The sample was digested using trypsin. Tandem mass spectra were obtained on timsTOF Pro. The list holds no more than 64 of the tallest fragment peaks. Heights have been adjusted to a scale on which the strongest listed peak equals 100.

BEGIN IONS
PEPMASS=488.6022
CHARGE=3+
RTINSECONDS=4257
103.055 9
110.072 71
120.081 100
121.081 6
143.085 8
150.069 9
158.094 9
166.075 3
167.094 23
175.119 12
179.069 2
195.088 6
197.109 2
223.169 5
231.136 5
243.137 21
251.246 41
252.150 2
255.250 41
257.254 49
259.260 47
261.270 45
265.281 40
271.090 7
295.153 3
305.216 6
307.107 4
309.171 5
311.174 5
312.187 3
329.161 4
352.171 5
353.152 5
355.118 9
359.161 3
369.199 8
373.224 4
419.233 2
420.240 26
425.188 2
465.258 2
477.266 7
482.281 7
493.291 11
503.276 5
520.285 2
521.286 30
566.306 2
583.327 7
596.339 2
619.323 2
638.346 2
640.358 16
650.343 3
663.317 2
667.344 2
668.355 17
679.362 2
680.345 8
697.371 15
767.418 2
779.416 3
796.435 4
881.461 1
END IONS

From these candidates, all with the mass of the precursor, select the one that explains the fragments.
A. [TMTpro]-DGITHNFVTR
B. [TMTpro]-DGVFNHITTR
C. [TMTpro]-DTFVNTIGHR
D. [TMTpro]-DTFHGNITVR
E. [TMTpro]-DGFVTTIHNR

C, sequence [TMTpro]-DTFVNTIGHR. Matched b and y ions per candidate: 3 for A, 3 for B, 11 for C, 5 for D and 4 for E.

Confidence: very strong
Matched peaks:
| m/z | ion |
|---|---|
| 120.081 | F immonium |
| 110.072 | H immonium |
| 521.286 | b2 |
| 420.240 | b1 |
| 668.355 | b3 |
| 640.358 | a3 |
| 697.371 | y6 |
| 175.119 | y1 |
| 493.291 | a2 |
| 158.094 | y1-NH3 |
| 369.199 | y3 |
| 680.345 | y6-NH3 |
| 482.281 | y4 |
| 583.327 | y5 |
| 195.088 | internal GH |
| 352.171 | y3-NH3 |
| 503.276 | b2-H2O |
| 796.435 | y7 |
| 779.416 | y7-NH3 |
| 650.343 | b3-H2O |
| 295.153 | y2-NH3 |
| 767.418 | b4 |
| 679.362 | y6-H2O |
| 465.258 | y4-NH3 |
| 566.306 | y5-NH3 |
| 881.461 | b5 |